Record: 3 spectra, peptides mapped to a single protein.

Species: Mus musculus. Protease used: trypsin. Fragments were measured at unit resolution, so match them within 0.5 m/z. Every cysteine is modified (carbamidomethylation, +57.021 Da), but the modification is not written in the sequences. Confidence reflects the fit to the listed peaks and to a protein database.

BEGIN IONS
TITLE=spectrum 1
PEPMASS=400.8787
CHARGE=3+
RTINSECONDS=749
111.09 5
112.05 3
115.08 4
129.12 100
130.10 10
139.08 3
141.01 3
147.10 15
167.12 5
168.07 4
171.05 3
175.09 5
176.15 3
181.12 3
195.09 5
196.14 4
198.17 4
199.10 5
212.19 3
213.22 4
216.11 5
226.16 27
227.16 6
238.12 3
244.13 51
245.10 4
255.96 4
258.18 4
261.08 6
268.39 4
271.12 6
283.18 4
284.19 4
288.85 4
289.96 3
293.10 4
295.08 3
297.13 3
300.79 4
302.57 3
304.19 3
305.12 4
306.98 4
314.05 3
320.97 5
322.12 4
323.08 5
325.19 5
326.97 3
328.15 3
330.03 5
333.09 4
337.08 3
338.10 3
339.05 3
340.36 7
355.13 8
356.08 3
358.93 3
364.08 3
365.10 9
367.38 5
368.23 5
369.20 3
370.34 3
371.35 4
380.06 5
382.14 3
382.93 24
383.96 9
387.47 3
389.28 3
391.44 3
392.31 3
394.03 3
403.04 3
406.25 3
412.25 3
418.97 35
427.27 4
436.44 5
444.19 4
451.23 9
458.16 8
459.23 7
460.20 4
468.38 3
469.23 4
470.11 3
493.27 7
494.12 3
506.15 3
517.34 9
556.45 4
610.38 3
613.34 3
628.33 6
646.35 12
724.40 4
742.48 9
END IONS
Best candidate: SKGGPKEGSEPK
Estimated confidence: 99%
Annotated peaks:
147.10  y1
244.13  y2
517.34  y5
646.35  y6
216.11  b2
129.12  y1-18
226.16  y2-18
355.13  y3-18
356.08  y3-18+i

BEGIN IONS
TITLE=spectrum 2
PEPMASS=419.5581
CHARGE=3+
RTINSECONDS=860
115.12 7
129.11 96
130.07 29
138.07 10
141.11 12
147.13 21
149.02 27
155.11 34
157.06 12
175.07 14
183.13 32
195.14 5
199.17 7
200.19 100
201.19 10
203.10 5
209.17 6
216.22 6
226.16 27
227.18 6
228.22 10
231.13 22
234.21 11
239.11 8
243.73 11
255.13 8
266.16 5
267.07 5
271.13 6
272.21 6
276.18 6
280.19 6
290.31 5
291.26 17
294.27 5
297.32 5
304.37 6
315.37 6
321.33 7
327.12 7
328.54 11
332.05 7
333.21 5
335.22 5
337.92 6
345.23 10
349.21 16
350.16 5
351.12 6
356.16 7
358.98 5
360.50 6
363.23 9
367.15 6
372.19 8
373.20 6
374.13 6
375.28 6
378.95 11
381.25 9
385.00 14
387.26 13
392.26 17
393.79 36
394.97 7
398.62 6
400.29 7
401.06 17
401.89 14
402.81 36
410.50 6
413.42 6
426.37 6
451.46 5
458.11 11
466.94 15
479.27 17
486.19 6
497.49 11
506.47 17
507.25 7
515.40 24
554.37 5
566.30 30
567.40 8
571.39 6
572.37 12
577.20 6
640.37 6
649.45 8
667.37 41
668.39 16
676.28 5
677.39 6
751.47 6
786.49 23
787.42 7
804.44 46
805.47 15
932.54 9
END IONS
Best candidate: NLPKHTSSTGSK
Estimated confidence: 99%
Annotated peaks:
147.13  y1
234.21  y2
291.26  y3
392.26  y4
479.27  y5
566.30  y6
667.37  y7
804.44  y8
402.81  y8^2
932.54  y9
466.94  y9^2
515.40  y10^2
228.22  b2
129.11  y1-18
393.79  y8-18^2
506.47  y10-18^2
200.19  a2
297.32  a3
567.40  y6+i
668.39  y7+i
805.47  y8+i

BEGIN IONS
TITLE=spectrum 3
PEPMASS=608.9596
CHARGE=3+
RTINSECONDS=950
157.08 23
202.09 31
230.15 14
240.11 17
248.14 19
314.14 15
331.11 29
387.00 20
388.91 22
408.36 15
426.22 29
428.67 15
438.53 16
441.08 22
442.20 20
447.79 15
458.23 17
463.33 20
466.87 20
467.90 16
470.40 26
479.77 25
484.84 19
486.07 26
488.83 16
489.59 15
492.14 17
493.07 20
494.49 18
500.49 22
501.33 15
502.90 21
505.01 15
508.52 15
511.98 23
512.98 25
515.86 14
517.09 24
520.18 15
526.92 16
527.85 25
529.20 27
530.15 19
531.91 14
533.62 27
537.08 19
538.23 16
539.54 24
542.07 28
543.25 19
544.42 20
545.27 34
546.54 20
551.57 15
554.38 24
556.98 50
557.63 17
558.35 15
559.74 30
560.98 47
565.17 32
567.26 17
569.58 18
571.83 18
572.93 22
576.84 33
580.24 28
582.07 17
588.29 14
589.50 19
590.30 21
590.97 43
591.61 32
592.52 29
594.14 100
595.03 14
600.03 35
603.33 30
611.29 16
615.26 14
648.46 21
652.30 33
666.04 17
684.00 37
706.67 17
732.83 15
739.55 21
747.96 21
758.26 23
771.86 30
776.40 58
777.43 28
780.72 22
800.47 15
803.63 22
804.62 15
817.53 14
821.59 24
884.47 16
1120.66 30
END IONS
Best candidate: SNEQM[Oxidation]VSEKPSESKTK
Estimated confidence: 99%
Annotated peaks:
248.14  y2
463.33  y4
776.40  y7
1120.66  y10
560.98  y10^2
684.00  y12^2
747.96  y13^2
202.09  b2
331.11  b3
314.14  b3-17
230.15  y2-18 or b4^2
603.33  p-18^3
777.43  y7+i

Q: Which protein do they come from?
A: Calpastatin (Cast, P51125).

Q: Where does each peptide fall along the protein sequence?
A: SKGGPKEGSEPK (131-142), NLPKHTSSTGSK (143-154), SNEQMVSEKPSESKTK (165-180).

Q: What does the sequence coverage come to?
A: 40 of the 788 residues, or 5%.